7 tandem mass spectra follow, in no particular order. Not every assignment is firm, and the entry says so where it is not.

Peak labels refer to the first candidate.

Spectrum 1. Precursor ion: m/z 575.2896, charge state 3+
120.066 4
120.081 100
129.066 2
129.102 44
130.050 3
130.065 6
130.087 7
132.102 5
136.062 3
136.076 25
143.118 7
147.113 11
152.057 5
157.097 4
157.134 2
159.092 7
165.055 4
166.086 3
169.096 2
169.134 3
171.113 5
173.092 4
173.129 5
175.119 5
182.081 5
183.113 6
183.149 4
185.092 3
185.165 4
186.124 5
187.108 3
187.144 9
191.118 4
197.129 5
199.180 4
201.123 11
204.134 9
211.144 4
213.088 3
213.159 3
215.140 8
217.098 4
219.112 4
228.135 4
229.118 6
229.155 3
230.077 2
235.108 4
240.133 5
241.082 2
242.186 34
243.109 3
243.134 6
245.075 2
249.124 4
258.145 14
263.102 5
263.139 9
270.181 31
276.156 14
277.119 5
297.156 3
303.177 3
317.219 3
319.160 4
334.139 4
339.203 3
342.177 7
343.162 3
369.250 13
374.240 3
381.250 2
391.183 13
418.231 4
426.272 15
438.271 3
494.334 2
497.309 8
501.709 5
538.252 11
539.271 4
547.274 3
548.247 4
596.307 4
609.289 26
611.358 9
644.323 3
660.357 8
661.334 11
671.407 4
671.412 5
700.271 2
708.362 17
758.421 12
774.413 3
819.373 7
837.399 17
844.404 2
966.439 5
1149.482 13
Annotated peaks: 147.113 y1; 276.156 y2; 391.183 y3; 538.252 y4; 609.289 y5; 708.362 y6; 837.399 y7; 966.439 y8; 157.097 b1; 270.181 b2; 369.250 b3; 426.272 b4; 497.309 b5; 611.358 b6; 758.421 b7; 130.087 y1-NH3; 258.145 y2-H2O; 129.102 a1; 242.186 a2; 129.066 internal GA; 143.118 internal VA-CO; 171.113 internal VA; 185.165 internal LV-CO; 191.118 internal AF-CO; 201.123 internal EV-CO; 213.159 internal LV; 219.112 internal AF; 228.135 internal VGA; 229.118 internal EV; 235.108 internal FD-CO; 243.109 internal GAN; 245.075 internal DE; 249.124 internal FE-CO; 263.102 internal FD; 277.119 internal FE; 334.139 internal AFD; 342.177 internal VGAN; 120.081 imm F
Peptide matches:
1. [Carbamidomethyl]-VLVGANFEEVAFDEK (90%)
Monoisotopic mass: 1722.8465 Da
Cleavages seen: 14 of 14
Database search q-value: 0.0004
Source protein: Protein disulfide-isomerase (P4hb, P09103)
Precursor neutral mass: 1722.847 Da
Order not shown by the fragments: none

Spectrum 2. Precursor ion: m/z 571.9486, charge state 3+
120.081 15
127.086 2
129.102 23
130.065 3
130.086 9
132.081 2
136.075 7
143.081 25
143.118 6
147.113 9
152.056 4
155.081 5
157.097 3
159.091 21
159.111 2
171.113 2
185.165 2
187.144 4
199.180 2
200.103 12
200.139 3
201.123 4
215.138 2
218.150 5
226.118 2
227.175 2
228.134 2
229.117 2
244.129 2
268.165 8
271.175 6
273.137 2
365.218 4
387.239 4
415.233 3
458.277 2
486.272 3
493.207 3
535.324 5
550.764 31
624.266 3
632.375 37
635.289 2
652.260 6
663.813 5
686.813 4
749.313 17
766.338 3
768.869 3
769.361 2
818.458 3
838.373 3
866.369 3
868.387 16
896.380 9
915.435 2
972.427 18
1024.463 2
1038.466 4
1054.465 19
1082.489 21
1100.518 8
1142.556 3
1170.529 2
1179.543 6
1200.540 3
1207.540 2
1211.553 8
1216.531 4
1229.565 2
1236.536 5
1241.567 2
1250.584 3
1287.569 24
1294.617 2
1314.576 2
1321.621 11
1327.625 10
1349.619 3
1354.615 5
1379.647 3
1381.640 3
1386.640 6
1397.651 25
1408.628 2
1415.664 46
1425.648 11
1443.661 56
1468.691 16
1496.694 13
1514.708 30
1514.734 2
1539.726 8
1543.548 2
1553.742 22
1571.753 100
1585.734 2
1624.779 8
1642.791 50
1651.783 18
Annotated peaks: 147.113 y1; 218.150 y2; 365.218 y3; 535.324 y5; 268.165 y5²⁺; 632.375 y6; 818.458 y7; 1229.565 y10; 1415.664 y12; 1514.734 y13; 1571.753 y14; 1642.791 y15; 143.081 b2; 200.103 b3; 652.260 b7; 749.313 b8; 896.380 b9; 1236.536 b12; 1349.619 b13; 1496.694 b14; 129.102 y1-H2O; 130.086 y1-NH3; 200.139 y2-H2O; 201.123 y2-NH3; 1211.553 y10-H2O; 1397.651 y12-H2O; 1553.742 y14-H2O; 1624.779 y15-H2O; 624.266 a7; 868.387 a9; 1321.621 a13; 1468.691 a14; 127.086 internal PG-CO; 143.118 internal GL-CO; 155.081 internal PG; 157.097 internal GV; 171.113 internal GL; 226.118 internal GVS-H2O; 228.134 internal AGV; 244.129 internal GVS; 415.233 internal PGLF; 486.272 internal PGLFA; 120.081 imm F; 159.091 imm W
Peptide matches:
1. AAGVSVEPFWPGLFAK plus a calcium ion in place of two protons (+37.947 Da), site not determined (90%)
Source protein: Large ribosomal subunit protein P1 (Rplp1, P47955)
Precursor neutral mass: 1712.824 Da

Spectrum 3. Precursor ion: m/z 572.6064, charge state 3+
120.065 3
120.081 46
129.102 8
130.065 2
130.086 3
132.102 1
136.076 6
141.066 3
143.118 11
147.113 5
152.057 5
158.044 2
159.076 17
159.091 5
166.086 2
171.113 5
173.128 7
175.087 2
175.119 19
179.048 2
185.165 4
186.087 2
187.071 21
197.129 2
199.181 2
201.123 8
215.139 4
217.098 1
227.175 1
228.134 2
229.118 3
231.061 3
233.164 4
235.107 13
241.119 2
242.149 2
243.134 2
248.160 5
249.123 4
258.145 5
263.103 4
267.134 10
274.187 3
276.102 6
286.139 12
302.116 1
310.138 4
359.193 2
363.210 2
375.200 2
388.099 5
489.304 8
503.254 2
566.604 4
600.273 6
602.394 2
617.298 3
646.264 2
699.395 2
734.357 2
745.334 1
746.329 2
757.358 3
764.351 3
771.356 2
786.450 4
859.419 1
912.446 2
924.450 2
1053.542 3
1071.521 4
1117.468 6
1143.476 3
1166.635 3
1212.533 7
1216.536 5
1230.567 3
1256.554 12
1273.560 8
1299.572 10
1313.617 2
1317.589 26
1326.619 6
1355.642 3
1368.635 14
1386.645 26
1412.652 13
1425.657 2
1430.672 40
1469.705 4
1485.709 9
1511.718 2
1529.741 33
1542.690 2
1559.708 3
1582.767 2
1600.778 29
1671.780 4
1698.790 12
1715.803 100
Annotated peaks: none
Peptide matches: none found
Precursor neutral mass: 1714.797 Da

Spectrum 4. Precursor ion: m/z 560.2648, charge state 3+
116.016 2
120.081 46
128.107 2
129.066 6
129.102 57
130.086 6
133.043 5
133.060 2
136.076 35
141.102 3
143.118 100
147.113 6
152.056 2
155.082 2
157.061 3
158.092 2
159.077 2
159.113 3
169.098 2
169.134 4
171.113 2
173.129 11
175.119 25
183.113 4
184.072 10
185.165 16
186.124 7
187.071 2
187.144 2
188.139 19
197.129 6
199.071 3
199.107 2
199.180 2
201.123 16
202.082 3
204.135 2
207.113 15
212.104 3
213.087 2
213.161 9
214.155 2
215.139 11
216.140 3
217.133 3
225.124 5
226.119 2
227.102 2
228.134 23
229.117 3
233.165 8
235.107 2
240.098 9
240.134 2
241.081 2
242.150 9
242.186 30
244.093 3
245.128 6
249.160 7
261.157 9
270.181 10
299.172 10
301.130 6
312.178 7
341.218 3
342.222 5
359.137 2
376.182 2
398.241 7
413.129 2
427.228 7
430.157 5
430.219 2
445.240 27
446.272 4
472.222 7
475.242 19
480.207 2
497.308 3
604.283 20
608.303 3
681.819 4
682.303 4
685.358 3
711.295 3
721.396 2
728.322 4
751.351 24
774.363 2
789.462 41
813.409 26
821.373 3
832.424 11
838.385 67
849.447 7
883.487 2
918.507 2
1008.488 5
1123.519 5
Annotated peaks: 175.119 y1; 312.178 y2; 475.242 y3; 604.283 y4; 751.351 y5; 376.182 y5²⁺; 838.385 y6; 1008.488 y8; 1123.519 y9; 171.113 b1; 299.172 b2; 427.228 b3; 728.322 b6; 158.092 y1-NH3; 682.303 y11-NH3²⁺; 711.295 b6-NH3; 143.118 a1; 173.129 internal IS-CO; 183.113 internal IS-H2O; 201.123 internal IS; 207.113 internal SF-CO; 235.107 internal SF; 301.130 internal YH; 430.157 internal QEDG; 120.081 imm F; 136.076 imm Y
Peptide matches:
1. [Carbamidomethyl]-LQQEDGISFEYHR (85%)
Monoisotopic mass: 1677.7747 Da
Cleavages seen: 12 of 12
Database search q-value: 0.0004
Source protein: Carboxypeptidase E (Cpe, Q00493)
Precursor neutral mass: 1677.773 Da
Order not shown by the fragments: none

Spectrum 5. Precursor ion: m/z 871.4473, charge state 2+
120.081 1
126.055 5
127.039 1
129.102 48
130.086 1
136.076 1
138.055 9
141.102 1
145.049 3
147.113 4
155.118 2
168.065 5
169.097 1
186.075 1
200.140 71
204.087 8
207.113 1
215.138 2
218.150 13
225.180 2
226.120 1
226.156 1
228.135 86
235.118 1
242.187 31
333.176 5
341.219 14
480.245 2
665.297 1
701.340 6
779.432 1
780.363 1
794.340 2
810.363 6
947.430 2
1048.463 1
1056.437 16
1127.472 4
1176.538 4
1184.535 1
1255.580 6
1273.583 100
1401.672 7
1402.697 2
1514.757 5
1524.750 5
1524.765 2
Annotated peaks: 147.113 y1; 218.150 y2; 333.176 y3; 480.245 y4; 810.363 y7; 947.430 y8; 1048.463 y9; 1176.538 y11; 1273.583 y12; 1401.672 y13; 701.340 y13²⁺; 1514.757 y14; 228.135 b2; 341.219 b3; 1524.750 b14; 129.102 y1-H2O; 130.086 y1-NH3; 1255.580 y12-H2O; 200.140 a2; 226.120 internal PGA; 226.156 internal KP; 242.187 internal IK; 120.081 imm F
Peptide matches:
1. [Carbamidomethyl]-GIIKPGATHSNEFDAK (70%)
Precursor neutral mass: 1740.880 Da

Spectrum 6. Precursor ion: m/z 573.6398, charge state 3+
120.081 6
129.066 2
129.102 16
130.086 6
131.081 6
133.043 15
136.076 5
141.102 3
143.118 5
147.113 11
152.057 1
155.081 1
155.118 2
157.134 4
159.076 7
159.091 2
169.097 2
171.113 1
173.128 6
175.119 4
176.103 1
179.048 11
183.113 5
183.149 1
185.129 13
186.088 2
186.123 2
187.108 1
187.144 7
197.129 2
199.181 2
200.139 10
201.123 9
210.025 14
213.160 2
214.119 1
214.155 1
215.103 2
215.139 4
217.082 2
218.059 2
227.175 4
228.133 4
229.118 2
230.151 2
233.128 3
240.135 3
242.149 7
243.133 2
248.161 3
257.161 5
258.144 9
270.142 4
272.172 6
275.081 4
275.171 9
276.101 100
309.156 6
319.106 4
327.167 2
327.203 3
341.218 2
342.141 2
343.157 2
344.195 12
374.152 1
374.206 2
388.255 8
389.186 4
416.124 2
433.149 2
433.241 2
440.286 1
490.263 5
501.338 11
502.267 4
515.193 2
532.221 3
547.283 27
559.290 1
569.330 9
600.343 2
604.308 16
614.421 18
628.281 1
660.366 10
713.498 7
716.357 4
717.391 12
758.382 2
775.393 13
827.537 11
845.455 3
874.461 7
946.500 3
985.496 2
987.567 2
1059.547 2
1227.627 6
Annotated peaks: 147.113 y1; 248.161 y2; 433.241 y4; 490.263 y5; 547.283 y6; 660.366 y7; 775.393 y8; 874.461 y9; 230.151 b2; 344.195 b3; 604.308 b5; 717.391 b6; 845.455 b7; 1059.547 b9; 129.102 y1-H2O; 130.086 y1-NH3; 985.496 y10-NH3; 327.167 b3-NH3; 228.133 internal IGG; 341.218 internal IQV; 374.206 internal PYI; 502.267 internal PYIQ; 716.357 internal PYIQVD; 136.076 imm Y
Peptide matches:
1. KTNPYIQVDIGGGQTK (75%)
Precursor neutral mass: 1717.898 Da

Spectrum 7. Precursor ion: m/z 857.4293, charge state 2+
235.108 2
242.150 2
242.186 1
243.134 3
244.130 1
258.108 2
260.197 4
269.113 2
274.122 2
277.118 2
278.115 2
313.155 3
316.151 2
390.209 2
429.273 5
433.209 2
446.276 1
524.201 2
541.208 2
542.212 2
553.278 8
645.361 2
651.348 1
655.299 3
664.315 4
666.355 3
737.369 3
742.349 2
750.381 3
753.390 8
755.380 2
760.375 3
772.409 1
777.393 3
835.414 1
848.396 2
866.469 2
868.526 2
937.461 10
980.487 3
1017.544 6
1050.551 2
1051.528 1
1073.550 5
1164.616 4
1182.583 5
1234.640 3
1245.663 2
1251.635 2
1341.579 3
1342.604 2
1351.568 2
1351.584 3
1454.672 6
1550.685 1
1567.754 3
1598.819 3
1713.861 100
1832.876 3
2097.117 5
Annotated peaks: 260.197 y2; 1164.616 y10; 1251.635 y11; 750.381 y13²⁺; 1598.819 y14; 316.151 b3; 1341.579 b12; 1454.672 b13; 1567.754 b14; 242.186 y2-H2O; 1050.551 y9-NH3; 1234.640 y11-NH3; 1713.861 prec
Peptide matches:
1. DVTFSPATIEEELIK + a sodium ion in place of a proton (+21.982 Da) (site open) (40%)
Precursor neutral mass: 1712.844 Da

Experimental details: In terms of species, the sample is from Mus musculus. enzyme=trypsin. MS used: timsTOF. Fragment m/z values are singly charged equivalents where a charge could be assigned, and as recorded otherwise.